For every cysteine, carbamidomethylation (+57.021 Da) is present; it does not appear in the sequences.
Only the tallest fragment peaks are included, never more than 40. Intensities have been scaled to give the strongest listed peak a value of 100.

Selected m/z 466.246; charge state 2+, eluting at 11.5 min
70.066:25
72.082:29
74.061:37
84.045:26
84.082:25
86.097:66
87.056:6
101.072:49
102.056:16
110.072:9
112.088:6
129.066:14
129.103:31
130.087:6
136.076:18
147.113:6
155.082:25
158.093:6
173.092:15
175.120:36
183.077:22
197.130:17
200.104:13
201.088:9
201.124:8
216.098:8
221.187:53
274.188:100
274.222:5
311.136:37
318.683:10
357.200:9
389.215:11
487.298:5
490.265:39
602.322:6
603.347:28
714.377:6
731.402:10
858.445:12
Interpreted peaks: 72.08 is immonium V, 74.06 is immonium T, 84.05 is immonium E-H2O, 86.10 is immonium L/I, 101.07 is a1, 102.06 is immonium E, 112.09 is immonium R-NH3, 158.09 is y1-NH3, 173.09 is internal EA-CO, 175.12 is y1, 183.08 is internal EA-H2O, 201.09 is internal EA, 274.19 is y2, 311.14 is b3-H2O, 389.22 is y3, 490.27 is y4, 603.35 is y5
Suggested sequence: QEAITDVR (prob. 50%) or QAEITDVR (prob. 40%) or QAEDLTVR (prob. 5%)
Measured neutral mass: 930.477 Da

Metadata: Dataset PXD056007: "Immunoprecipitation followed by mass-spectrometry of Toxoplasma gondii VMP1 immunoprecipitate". The specimen is from Toxoplasma gondii RH. Conditions of this sample: strain: RH TIR1; material: tachyzoites grown in human foreskin fibroblasts; genotype: VMP1 auxin-inducible degron, HA-tagged; treatment: no auxin (IAA); time: 48 h post-infection; extract: anti-HA immunoprecipitate. Digestion: trypsin. Run on Q Exactive HF, fragmented with HCD.